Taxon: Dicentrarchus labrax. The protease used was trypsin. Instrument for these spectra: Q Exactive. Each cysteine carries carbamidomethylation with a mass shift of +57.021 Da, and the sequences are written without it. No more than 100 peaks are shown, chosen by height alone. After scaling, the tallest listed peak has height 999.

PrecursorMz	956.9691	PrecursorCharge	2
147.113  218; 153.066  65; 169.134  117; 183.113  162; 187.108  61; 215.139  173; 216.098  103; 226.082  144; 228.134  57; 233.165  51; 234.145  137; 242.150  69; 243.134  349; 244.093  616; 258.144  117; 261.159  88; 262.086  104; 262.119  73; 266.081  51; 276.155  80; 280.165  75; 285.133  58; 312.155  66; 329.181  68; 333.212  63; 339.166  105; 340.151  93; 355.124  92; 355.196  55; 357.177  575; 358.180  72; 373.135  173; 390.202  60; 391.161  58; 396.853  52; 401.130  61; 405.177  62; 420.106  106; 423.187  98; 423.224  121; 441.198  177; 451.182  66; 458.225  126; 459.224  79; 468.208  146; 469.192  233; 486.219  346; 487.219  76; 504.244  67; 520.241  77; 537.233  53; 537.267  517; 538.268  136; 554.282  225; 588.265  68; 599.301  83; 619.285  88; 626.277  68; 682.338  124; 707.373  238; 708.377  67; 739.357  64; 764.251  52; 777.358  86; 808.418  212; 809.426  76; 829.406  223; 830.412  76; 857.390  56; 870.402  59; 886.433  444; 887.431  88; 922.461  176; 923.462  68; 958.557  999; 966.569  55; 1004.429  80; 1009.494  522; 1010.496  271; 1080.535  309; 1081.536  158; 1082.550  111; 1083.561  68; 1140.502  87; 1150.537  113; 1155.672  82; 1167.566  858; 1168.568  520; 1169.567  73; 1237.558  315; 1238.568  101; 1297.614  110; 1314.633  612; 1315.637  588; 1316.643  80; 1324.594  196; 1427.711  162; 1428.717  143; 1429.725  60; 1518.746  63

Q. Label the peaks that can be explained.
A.
m/z 147.113: y1 +K
m/z 276.155: y2 +E
m/z 423.224: y3 +F
m/z 537.267: y4 +N
m/z 707.373: y6 +GI
m/z 808.418: y7 +T
m/z 922.461: y8 +N
m/z 1009.494: y9 +S
m/z 1080.535: y10 +A
m/z 1167.566: y11 +S
m/z 1314.633: y12 +F
m/z 1427.711: y13 +L
m/z 243.134: b2 +LE
m/z 357.177: b3 +N
m/z 486.219: b4 +E
m/z 599.301: b5 +L
m/z 258.144: y2-H2O
m/z 520.241: y4-NH3
m/z 1150.537: y11-NH3
m/z 1297.614: y12-NH3
m/z 339.166: b3-H2O
m/z 340.151: b3-NH3
m/z 468.208: b4-H2O
m/z 469.192: b4-NH3
m/z 886.433: b8-H2O
m/z 215.139: a2
m/z 329.181: a3
m/z 458.225: a4
m/z 216.098: int(NT)
m/z 226.082: int(EN-H2O)
m/z 228.134: int(IN)
m/z 233.165: int(LF-CO)
m/z 244.093: int(EN)
m/z 261.159: int(LF)
m/z 262.119: int(NF)
m/z 355.124: int(ENE-H2O)
m/z 373.135: int(ENE)
m/z 390.202: int(ELF)
m/z 391.161: int(NFE)
m/z 504.244: int(NELF)
m/z 358.180: b3 13C
m/z 487.219: b4 13C
m/z 538.268: y4 13C
m/z 708.377: y6 13C
m/z 809.426: y7 13C
m/z 887.431: b8-H2O 13C
m/z 923.462: y8 13C
m/z 1010.496: y9 13C
m/z 1081.536: y10 13C
m/z 1168.568: y11 13C
m/z 1169.567: y11 13C2
m/z 1315.637: y12 13C
m/z 1316.643: y12 13C2
m/z 1428.717: y13 13C
m/z 1429.725: y13 13C2

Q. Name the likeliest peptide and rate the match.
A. LENELFSASNTGINFEK [near certain]

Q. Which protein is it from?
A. RNA helicase (ddx3xa, A0A8C4H6Q7), residues 229 to 245.

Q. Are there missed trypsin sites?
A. There are none.

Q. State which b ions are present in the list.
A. b2, b3, b4 and b5.

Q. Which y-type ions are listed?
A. y1, y2, y3, y4, y6, y7, y8, y9, y10, y11, y12 and y13.